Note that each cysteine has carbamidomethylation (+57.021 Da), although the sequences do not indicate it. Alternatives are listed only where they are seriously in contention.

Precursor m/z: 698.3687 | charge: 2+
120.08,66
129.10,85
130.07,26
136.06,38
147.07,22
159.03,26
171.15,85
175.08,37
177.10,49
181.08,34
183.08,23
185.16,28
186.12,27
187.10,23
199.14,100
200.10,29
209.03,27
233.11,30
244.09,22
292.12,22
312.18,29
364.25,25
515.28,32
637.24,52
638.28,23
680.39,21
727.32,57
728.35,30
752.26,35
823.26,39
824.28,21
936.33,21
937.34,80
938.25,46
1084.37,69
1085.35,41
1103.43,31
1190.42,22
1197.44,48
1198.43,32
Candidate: VVLFNADGEYLR
Certainty: 99%
Modifications: none | Molecular formula: C64H98N16O19 | Theoretical neutral mass: 1394.7194 Da | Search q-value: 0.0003 | Measured neutral mass: 1394.723 Da | Residues whose order the peaks leave open: G8-L11
Peak identities:
y1+	175.08
y5+	637.24
y6+	752.26
y7+	823.26
y8+	937.34
y9+	1084.37
y10+	1197.44
b2+	199.14
b3+	312.18
b2-H2O+	181.08
a2+	171.15
immonium F	120.08
immonium Y	136.06
y5+ iso1	638.28
y7+ iso1	824.28
y8+ iso1	938.25
y9+ iso1	1085.35
y10+ iso1	1198.43

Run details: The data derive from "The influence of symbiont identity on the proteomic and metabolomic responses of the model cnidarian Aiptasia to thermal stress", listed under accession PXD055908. The sample was prepared from Exaiptasia diaphana. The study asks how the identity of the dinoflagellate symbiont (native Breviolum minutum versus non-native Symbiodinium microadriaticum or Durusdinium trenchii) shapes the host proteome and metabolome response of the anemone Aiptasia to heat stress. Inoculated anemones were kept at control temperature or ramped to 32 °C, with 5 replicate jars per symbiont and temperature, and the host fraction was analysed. The sample: material: host tissue fraction (symbionts removed). Enzyme used for proteolysis: trypsin. Acquired on Orbitrap Fusion Lumos with HCD. Expect fragment mass errors of up to 0.5 m/z.